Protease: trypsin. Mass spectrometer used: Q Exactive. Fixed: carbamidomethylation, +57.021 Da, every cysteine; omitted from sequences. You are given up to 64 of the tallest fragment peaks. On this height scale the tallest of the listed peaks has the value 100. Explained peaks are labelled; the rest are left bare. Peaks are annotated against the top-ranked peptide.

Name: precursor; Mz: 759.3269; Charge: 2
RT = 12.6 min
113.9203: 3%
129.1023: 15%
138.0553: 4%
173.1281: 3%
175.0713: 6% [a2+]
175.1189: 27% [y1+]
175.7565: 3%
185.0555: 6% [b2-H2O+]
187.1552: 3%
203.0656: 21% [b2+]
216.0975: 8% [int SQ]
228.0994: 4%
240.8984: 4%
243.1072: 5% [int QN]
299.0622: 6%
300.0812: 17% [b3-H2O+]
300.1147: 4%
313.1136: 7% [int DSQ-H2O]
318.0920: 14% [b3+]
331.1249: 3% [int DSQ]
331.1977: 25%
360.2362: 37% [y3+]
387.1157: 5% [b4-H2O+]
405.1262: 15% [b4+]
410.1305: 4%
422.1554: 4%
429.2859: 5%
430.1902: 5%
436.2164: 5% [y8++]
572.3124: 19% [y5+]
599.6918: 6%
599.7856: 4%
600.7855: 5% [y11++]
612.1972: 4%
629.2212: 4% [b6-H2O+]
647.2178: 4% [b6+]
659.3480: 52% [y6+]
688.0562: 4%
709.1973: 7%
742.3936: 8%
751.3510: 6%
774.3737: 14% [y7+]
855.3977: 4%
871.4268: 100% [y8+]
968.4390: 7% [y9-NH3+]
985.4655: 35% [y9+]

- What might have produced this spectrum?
  DSDSQNPDSPDGKR 99%

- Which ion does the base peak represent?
  The ion at m/z 871.4268 is y8+, corresponding to the last 8 residues (PDSPDGKR), charge 1+.

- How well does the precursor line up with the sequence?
  The calculated m/z is 759.3268, so the error is +0.2 ppm.